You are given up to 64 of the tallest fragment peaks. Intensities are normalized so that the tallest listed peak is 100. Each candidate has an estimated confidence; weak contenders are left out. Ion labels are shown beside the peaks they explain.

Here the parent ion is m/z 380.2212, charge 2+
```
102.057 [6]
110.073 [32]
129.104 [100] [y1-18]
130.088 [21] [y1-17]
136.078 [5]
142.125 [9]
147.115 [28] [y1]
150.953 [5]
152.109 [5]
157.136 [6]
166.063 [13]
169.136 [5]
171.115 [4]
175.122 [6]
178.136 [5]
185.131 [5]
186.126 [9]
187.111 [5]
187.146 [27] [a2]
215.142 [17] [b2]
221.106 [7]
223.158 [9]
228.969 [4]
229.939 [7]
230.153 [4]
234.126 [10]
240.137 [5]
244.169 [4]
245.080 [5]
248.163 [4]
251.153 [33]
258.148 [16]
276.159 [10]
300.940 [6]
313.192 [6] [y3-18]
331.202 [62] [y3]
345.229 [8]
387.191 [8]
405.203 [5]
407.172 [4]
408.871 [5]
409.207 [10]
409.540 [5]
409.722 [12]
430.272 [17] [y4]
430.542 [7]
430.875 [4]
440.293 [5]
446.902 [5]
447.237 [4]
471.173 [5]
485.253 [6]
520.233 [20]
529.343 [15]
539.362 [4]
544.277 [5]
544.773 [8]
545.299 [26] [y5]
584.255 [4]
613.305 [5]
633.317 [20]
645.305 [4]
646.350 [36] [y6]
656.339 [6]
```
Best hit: LTDVPSK
ID confidence: very strong
Modified residues: none | Theoretical neutral mass: 758.4174 Da | Share of listed intensity explained: 44% | Neutral mass: 758.428 Da | Order not fixed by the main ion series: P5-S6

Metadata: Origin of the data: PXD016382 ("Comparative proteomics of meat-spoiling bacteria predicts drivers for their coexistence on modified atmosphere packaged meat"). Digestion protease: trypsin. Instrument and fragmentation method: Q Exactive HF-X, HCD.